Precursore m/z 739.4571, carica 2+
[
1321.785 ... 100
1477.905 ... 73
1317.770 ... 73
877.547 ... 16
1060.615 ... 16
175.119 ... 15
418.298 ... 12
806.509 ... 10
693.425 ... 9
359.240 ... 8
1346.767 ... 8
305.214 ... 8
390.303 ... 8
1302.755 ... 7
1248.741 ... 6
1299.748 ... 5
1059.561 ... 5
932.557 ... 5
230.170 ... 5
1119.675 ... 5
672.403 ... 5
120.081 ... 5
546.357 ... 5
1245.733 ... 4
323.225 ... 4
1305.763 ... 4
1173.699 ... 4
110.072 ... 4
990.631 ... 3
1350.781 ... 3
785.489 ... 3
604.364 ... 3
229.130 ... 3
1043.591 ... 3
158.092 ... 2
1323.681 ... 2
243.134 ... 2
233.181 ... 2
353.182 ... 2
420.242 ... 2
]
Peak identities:
175.119	y1 +R
359.240	y3 +IA
672.403	y6 +AIE
785.489	y7 +L
932.557	y8 +F
1060.615	y9 +Q
418.298	b1 +[TMTpro]-I
546.357	b2 +Q
693.425	b3 +F
806.509	b4 +L
877.547	b5 +A
990.631	b6 +I
1119.675	b7 +E
158.092	y1-NH3
229.130	y2-NH3
1043.591	y9-NH3
390.303	a1
1477.905	prec
120.081	imm. F
305.214	tag ion
Candidate: [TMTpro]-IQFLAIEIAR
Estimated probability: 99%
Modified residues: a TMTpro tag on the N-terminus | Chemical formula: C63[13C]7H117N15[15N]2O17 | Matched intensity: 47% | Backbone bonds with an ion: 8 of 9 | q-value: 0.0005 | Protein's organism: Python bivittatus | Precursor neutral mass: 1476.900 Da | Order taken from the database: I8-A9

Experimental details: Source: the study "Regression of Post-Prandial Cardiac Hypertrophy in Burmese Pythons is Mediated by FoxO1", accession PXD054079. Sample from Python bivittatus. Conditions of this sample: material: heart ventricle tissue; mixed: pooled feeding timepoints (TMT multiplex). The digest was prepared with trypsin. Instrument for these spectra: Q Exactive HF-X. The software merged each recognised isotope cluster into one peak at charge 1.